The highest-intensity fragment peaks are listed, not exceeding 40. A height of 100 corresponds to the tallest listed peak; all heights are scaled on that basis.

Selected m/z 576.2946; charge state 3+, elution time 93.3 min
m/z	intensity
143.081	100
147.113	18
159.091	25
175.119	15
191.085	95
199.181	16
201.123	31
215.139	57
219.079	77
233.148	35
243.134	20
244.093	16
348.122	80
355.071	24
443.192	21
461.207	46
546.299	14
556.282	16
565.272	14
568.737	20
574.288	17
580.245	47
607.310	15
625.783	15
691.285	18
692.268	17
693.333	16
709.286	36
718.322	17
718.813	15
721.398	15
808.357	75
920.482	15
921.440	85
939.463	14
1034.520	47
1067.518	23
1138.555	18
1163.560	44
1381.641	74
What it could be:
  SMELLVEHQAQDILT (0.99)
Modified residues: none | Calculated mass: 1725.8607 Da | Error: +0.7 ppm | Bond coverage: 9 of 14 | Protein match: 26S proteasome non-ATPase regulatory subunit 13 (Psmd13, B0BN93) | Species: Rattus norvegicus | Precursor neutral mass: 1725.862 Da | Order not shown by the fragments: S1-M2, V6-H8, Q11-D12, L14-T15
Peak assignments: a2 191.085 | b3 348.122 | b2 219.079 | b12 1381.641 | y2-H2O 215.139 | b4 461.207 | y2 233.148 | b9 1067.518 | b4-H2O 443.192 | int. EL 243.134 | b10 1138.555 | b5 574.288 | int. QD 244.093 | b5-H2O 556.282 | a5 546.299 | b8 939.463

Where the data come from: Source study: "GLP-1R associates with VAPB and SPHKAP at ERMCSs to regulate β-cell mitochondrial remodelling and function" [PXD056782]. Derived from Rattus norvegicus. The sample was digested using trypsin. Peptides were fragmented with HCD and the spectra were recorded on Q Exactive.